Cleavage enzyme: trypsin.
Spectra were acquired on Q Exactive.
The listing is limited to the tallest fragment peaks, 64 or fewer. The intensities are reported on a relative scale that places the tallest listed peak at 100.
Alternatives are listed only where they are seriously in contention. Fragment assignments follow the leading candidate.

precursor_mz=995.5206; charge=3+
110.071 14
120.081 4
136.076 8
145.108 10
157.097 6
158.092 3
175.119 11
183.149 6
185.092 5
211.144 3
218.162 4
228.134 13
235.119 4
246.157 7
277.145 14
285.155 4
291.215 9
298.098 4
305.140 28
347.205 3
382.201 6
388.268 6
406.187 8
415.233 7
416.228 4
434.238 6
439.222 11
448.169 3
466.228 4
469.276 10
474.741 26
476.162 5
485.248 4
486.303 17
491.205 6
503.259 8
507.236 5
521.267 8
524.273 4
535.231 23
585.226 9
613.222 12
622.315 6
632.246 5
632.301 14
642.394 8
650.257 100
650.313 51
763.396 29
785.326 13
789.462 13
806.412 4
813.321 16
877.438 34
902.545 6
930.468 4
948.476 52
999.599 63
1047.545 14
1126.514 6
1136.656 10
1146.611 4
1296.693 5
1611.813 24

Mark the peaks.
ion	m/z
y1 +R	175.119
y4 +PTI	486.303
y6 +GV	642.394
y7 +F	789.462
y8 +I	902.545
y9 +P	999.599
y10 +H	1136.656
y11 +C[Carbamidomethyl]	1296.693
y14 +PSM	1611.813
y14++	806.412
b1 +[iTRAQ4plex]-T	246.157
b2 +T	347.205
b3 +S	434.238
b4 +S	521.267
b5 +E	650.313
b6 +I	763.396
b7 +N	877.438
b8 +A	948.476
b9 +V	1047.545
b10 +V	1146.611
y1-NH3	158.092
y4-NH3	469.276
b3-H2O	416.228
b4-H2O	503.259
b5-H2O	632.301
b8-H2O	930.468
a1	218.162
a5	622.315
int VG	157.097
int PI-CO	183.149
int PS	185.092
int PI	211.144
int IN	228.134
int HP	235.119
int NAV	285.155
int C[Carbamidomethyl]H	298.098
int PIFG	415.233
int PSMC[Carbamidomethyl]	476.162
int PSMC[Carbamidomethyl]H	613.222
H immonium	110.071
F immonium	120.081
intact tag	145.108

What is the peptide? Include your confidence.
[iTRAQ4plex]-TTSSEINAVVGAVPSMC[Carbamidomethyl]HPIFGVPTIR
Certainty: secure

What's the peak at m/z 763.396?
m/z 763.396, ion b6, the first 6 residues (TTSSEI), charge 1+.

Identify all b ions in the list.
b1, b2, b3, b4, b5, b6, b7, b8, b9 and b10.

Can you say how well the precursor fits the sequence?
theoretical_mz=995.5200; error=+0.6 ppm.

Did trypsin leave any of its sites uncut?
No site was missed.